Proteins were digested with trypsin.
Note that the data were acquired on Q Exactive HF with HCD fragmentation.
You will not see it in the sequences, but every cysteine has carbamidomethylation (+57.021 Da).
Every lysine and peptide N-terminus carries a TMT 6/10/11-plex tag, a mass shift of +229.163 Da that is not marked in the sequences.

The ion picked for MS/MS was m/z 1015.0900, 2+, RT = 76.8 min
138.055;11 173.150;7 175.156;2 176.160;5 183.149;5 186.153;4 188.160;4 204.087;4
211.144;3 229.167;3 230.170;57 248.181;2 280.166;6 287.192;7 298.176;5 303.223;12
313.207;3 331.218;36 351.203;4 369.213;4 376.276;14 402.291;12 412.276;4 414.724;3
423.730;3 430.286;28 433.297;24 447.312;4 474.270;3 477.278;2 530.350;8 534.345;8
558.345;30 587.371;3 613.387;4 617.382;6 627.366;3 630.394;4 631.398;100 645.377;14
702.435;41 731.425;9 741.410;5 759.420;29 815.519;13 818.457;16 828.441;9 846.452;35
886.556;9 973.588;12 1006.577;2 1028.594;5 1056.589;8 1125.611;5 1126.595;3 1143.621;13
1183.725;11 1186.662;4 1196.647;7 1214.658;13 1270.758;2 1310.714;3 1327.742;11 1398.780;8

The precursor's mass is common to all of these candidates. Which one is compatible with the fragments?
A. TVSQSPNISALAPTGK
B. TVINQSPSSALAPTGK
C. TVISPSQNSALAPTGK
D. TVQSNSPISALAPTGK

D fits best.

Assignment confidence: secure
Fragment matches: 631.398: y4+, 230.170: intact tag, 702.435: y5+, 331.218: b1+, 846.452: b6+, 558.345: b3+, 759.420: b5+, 430.286: b2+, 433.297: y2+, 818.457: a6+, 645.377: b4+, 376.276: y1+, 1214.658: b10+, 815.519: y6+, 1143.621: b9+, 973.588: y8+, 402.291: a2+, 303.223: a1+, 1327.742: b11+, 1183.725: y10+, 886.556: y7+, 828.441: b6-H2O+, 731.425: a5+, 534.345: y3+, 1056.589: b8+, 530.350: a3+, 1398.780: b12+, 1196.647: b10-H2O+, 617.382: a4+, 280.166: internal SPI-H2O, 741.410: b5-H2O+, 298.176: internal SPI, 183.149: internal PI-CO, 1125.611: b9-H2O+, 1028.594: a8+, 369.213: internal PISA, 412.276: b2-H2O+, 613.387: y4-H2O+, 1186.662: a10+, 211.144: internal PI, 1126.595: b9-NH3+, 627.366: b4-H2O+, 1310.714: b11-NH3+, 1006.577: prec-NH3++, 1270.758: y11+